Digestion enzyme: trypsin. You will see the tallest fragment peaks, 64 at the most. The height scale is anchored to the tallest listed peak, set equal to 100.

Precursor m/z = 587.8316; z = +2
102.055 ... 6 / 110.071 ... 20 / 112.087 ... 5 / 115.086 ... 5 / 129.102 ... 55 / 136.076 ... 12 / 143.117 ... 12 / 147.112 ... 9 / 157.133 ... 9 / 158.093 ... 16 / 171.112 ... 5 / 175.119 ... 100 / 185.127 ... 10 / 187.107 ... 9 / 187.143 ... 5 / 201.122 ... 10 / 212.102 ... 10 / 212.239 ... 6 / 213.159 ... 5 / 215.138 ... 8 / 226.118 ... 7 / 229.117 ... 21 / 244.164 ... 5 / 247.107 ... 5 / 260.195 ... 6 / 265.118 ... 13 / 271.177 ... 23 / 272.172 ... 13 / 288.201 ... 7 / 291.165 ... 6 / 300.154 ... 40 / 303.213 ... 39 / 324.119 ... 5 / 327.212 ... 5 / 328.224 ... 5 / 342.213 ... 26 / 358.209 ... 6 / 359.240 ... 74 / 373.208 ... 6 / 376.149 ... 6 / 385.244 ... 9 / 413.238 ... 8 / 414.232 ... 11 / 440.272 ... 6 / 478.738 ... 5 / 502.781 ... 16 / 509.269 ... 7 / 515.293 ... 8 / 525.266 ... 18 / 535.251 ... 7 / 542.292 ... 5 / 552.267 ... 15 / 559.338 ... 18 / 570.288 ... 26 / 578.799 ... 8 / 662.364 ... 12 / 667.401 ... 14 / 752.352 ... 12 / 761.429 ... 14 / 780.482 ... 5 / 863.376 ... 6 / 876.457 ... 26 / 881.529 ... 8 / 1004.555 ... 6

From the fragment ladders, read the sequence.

For precursor m/z 587.8316 and charge 2+: neutral mass 1173.649 Da.

From a start of water plus a proton (19.018), the y ions read from the C-terminal end:
y1 175.119: +156.101 = R
y2 303.213: +128.094 = K
y4 515.293: +212.080 = perhaps D + P (order unknown)
y5 662.364: +147.071 = F
y6 761.429: +99.065 = V
y7 876.457: +115.028 = D
y8 1004.555: +128.098 = K
Spacing between the final y ion and MH+: 170.10 = perhaps A + V, or G + L/I (order unknown)

From a start of one proton (1.007), the b ions read from the N-terminal end:
b2 171.112: +170.105 = perhaps A + V, or G + L/I (order unknown)
b4 414.232: +243.120 = perhaps D + K, or G + W, or R + S (order unknown)

That gives [170.105 Da]KDVF[212.080 Da]KR; these steps do not settle the rest.

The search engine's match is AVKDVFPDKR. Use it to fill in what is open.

170.105 Da is AV, whose residues add up to 170.106.
212.080 Da is PD, whose residues add up to 212.080.
Calculated mass 1173.651 Da; observed 1173.649 Da.

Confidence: 0.99
Fragment ions: 112.087 immonium R-NH3, 143.117 a2, 158.093 y1-NH3, 171.112 b2, 175.119 y1, 303.213 y2, 414.232 b4, 502.781 y8^2, 515.293 y4, 662.364 y5, 761.429 y6, 876.457 y7, 1004.555 y8
Another precursor seems to contribute: EYTINIHKR/2 at m/z 587.32, with 440.272 y3, 667.401 y5, 780.482 y6, 881.529 y7